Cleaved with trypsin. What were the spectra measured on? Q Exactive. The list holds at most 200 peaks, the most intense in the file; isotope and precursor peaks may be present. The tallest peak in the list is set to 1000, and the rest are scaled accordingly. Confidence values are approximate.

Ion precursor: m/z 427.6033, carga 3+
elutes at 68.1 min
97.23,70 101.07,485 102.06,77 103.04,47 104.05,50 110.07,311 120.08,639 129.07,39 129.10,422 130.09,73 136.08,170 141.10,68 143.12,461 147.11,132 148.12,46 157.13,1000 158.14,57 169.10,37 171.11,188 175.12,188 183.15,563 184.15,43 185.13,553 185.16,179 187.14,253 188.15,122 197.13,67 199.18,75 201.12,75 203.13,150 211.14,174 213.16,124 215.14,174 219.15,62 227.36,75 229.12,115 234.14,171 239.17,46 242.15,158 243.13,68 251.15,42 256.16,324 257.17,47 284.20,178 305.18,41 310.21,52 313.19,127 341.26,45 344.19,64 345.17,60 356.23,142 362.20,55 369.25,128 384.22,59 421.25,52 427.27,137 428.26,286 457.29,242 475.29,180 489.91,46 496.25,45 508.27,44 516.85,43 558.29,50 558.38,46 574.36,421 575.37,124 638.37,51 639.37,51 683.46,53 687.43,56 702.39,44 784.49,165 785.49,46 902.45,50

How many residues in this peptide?
12 amino acid residues.

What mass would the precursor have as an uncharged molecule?
That works out to 1279.788 Da: (m/z − 1.00728) × 3.

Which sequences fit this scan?
ALAIQPIVLQSK
Probability: 99%

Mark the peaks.
  147.11 y1
  234.14 y2
  362.20 y3
  475.29 y4
  574.36 y5
  687.43 y6
  784.49 y7
  185.13 b2
  256.16 b3
  369.25 b4
  129.10 y1-H2O
  130.09 y1-NH3
  344.19 y3-H2O
  345.17 y3-NH3
  157.13 a2
  341.26 a4
  310.21 int PIV
  313.19 int AIQ
  101.07 imm(Q)
  158.14 a2 13C
  257.17 b3 13C
  785.49 y7 13C

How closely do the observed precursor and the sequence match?
m/z (calc) = 427.6027; error = +1.3 ppm.

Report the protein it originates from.
Lipoprotein, BMP family (MXAN_5711, Q1D0H4), residues 105 to 116.

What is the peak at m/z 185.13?
The ion at m/z 185.13 is b2, corresponding to the first 2 residues (AL), charge 1+.

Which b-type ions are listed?
b2, b3 and b4.